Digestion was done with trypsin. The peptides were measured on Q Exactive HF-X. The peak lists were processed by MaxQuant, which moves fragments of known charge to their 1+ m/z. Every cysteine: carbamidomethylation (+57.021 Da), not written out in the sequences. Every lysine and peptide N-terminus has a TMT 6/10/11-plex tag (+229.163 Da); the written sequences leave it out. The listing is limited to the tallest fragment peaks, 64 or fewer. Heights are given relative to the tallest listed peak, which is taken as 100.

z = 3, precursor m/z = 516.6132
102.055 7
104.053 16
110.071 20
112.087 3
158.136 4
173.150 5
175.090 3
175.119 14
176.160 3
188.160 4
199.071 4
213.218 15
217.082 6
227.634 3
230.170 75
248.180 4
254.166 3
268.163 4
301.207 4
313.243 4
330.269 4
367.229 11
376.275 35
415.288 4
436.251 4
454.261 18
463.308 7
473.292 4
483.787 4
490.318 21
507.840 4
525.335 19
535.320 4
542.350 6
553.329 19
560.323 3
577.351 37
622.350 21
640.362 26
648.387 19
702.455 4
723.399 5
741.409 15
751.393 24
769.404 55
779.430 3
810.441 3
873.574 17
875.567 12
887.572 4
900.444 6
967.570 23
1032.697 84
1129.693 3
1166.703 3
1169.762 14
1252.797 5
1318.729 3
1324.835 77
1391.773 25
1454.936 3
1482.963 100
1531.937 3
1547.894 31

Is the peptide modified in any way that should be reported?
No reportable modification.

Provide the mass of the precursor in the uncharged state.
It comes to 1546.818 Da, via (m/z − 1.00728) × 3.

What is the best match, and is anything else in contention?
HSVSEMASNK, confident

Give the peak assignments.
376.275: y1
490.318: y2
577.351: y3
648.387: y4
779.430: y5
367.229: b1
454.261: b2
227.634: b2++
553.329: b3
640.362: b4
769.404: b5
900.444: b6
473.292: y2-NH3
560.323: y3-NH3
436.251: b2-H2O
535.320: b3-H2O
268.163: b3-H2O++
622.350: b4-H2O
751.393: b5-H2O
525.335: a3
741.409: a5
102.055: immonium E
104.053: immonium M
110.071: immonium H
230.170: cleaved tag

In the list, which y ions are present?
y1, y2, y3, y4 and y5.

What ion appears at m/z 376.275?
The annotation at m/z 376.275 is y1, which stands for the last residue (K), charge 1+.

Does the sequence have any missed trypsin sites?
Zero.

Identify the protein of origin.
3',5'-cyclic-AMP phosphodiesterase 4D (PDE4D, Q08499), residues 298 to 307.